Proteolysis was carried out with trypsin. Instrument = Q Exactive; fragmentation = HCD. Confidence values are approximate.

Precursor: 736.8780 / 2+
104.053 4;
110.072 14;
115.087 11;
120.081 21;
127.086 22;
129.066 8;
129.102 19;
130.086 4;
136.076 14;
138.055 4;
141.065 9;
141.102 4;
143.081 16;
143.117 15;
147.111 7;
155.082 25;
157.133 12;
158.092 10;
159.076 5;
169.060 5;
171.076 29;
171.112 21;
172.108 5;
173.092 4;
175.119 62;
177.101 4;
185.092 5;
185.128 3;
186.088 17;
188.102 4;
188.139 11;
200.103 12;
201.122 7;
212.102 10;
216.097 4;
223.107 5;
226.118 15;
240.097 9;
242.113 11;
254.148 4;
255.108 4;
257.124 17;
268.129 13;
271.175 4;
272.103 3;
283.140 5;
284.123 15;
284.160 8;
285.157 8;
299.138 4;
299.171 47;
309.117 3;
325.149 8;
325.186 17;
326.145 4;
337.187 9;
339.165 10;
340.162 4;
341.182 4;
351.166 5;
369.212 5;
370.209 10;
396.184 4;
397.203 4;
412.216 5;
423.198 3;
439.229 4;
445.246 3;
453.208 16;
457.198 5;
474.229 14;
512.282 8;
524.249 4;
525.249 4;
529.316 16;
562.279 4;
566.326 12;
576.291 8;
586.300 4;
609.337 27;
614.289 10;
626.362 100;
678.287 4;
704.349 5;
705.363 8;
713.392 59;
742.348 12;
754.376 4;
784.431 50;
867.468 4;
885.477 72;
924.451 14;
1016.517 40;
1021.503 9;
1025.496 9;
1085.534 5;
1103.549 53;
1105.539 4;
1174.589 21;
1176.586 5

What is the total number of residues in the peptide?
Length: 15 residues.

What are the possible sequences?
LGQASMTASPPGSLR
Est. probability: 99%

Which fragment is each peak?
626.362 is y6 | 885.477 is y9 | 175.119 is y1 | 713.392 is y7 | 1103.549 is y11 | 784.431 is y8 | 299.171 is b3 | 1016.517 is y10 | 609.337 is y6-17 | 155.082 is PG internal | 127.086 is PG-28 internal | 171.112 is b2 | 1174.589 is y12 | 257.124 is GQA internal | 186.088 is GQ internal | 143.117 is a2 | 200.103 is QA internal | 742.348 is b8-18 | 242.113 is PGS internal | 339.165 is SPPG internal | 158.092 is y1-17 | 370.209 is b4 | 141.065 is AS-18 internal | 512.282 is y5-17 | 201.122 is SL internal | 159.076 is AS internal | 1085.534 is y11-18 | 185.092 is SP internal | 172.108 is QA-28 internal | 173.092 is TA internal | 867.468 is y9-18 | 439.229 is b5-18 | 104.053 is M immonium | 271.175 is a3

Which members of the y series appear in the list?
y1, y6, y7, y8, y9, y10, y11 and y12.

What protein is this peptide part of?
Lymphocyte activation gene 3 protein (LAG3, P18627), residues 166 to 180.